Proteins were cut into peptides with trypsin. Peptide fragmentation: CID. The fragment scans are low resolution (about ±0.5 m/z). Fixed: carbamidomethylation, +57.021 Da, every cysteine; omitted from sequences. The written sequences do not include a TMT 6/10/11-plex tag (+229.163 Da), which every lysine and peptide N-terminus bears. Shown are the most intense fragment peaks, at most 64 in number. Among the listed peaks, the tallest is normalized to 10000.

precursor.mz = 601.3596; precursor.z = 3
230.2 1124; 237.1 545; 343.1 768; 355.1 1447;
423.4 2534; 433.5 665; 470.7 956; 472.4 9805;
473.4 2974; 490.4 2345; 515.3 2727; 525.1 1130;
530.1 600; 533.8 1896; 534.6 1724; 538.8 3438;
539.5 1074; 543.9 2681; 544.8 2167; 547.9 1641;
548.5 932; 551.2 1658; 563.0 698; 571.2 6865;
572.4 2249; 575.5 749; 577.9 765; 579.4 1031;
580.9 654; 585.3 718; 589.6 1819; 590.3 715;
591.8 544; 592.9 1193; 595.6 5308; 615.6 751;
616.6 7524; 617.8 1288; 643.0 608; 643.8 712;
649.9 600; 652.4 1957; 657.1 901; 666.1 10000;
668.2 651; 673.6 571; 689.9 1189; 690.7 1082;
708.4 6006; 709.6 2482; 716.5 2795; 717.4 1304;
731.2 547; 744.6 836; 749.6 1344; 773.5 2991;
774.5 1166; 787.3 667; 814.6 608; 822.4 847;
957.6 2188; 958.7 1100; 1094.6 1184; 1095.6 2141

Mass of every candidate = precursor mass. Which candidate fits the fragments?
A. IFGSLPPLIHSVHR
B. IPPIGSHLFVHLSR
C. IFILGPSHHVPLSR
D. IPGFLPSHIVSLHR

IFILGPSHHVPLSR, choice C.

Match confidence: confident
Ion assignments: [(472.4, "y4"), (571.2, "y5"), (708.4, "y6"), (423.4, "y7(2+)"), (515.3, "y9(2+)"), (543.9, "y10(2+)"), (490.4, "b2"), (716.5, "b4"), (773.5, "b5"), (957.6, "b7"), (1094.6, "b8"), (547.9, "b8(2+)"), (616.6, "b9(2+)"), (666.1, "b10(2+)"), (814.6, "b13(2+)"), (585.3, "b3-H2O"), (538.8, "b8-H2O(2+)"), (575.5, "a3"), (657.1, "y12(2+) or b10-H2O(2+)"), (595.6, "parent-H2O(3+)"), (473.4, "y4 13C"), (572.4, "y5 13C"), (717.4, "b4 13C"), (774.5, "b5 13C"), (958.7, "b7 13C")]